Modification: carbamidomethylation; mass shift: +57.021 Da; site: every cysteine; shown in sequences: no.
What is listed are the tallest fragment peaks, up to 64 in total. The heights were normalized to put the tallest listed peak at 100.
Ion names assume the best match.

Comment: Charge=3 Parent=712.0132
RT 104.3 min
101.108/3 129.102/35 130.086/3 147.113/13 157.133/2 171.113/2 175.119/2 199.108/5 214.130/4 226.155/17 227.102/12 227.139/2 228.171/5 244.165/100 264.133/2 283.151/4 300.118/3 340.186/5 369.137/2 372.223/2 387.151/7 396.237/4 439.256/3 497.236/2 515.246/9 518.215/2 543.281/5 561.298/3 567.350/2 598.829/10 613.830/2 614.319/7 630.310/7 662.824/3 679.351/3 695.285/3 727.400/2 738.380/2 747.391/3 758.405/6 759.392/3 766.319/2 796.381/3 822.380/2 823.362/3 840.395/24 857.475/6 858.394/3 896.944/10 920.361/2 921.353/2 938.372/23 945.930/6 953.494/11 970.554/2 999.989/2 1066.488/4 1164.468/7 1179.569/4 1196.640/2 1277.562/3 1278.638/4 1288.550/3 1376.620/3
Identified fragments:
- immonium K, 101.108
- y1-H2O, 129.102
- y1-NH3, 130.086
- y1, 147.113
- int(PE-CO), 199.108
- b2, 214.130
- y2-H2O, 226.155
- int(PE), 227.102
- y2-NH3, 227.139
- int(VK), 228.171
- y2, 244.165
- b3-H3PO4, 283.151
- int(PSD), 300.118
- int(PEI), 340.186
- int(SPSD), 387.151
- b4-H3PO4, 396.237
- int(PEIV), 439.256
- b10++, 518.215
- y5, 543.281
- int(PEIVK), 567.350
- y11++, 598.829
- y6, 630.310
- precursor-H3PO4+++, 679.351
- b6, 695.285
- b15-H3PO4++, 747.391
- y7, 758.405
- b7, 766.319
- b15++, 796.381
- b9-H3PO4, 840.395
- y8, 857.475
- b18-H3PO4++, 896.944
- b9-H2O, 920.361
- b9-NH3, 921.353
- b9, 938.372
- b18++, 945.930
- y9, 970.554
- b11-H3PO4, 1066.488
- b11, 1164.468
- b12-H3PO4, 1179.569
- y11, 1196.640
- b12, 1277.562
- b13-H3PO4, 1278.638
- b13, 1376.620
First choice: RGS[+79.9663]LSNAGDPEIVKSPSDPK - strong; RGSLS[+79.9663]NAGDPEIVKSPSDPK - very weak
Modified residues: phosphorylation on S3
Formula: C86H145N26O35P
Monoisotopic mass: 2133.0103 Da
Precursor mass error: +3.5 ppm
Explained intensity: 85%
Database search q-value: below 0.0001
Protein: Nardilysin (NRDC, O43847)
Organism: Homo sapiens
Neutral mass: 2133.018 Da

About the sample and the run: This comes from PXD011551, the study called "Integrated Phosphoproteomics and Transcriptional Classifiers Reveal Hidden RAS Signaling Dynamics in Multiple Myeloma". Sample source (organism): Homo sapiens. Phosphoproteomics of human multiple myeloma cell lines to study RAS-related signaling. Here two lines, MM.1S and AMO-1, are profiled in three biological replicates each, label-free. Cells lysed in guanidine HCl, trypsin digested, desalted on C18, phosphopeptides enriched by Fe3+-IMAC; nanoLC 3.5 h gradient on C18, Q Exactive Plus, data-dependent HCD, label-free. Experimental condition: health: multiple myeloma; strain: MM.1S; extract: phosphopeptide enrichment (Fe3+-IMAC). The peptides come from proteins digested with trypsin. Fragmentation: HCD; instrument: Q Exactive Plus.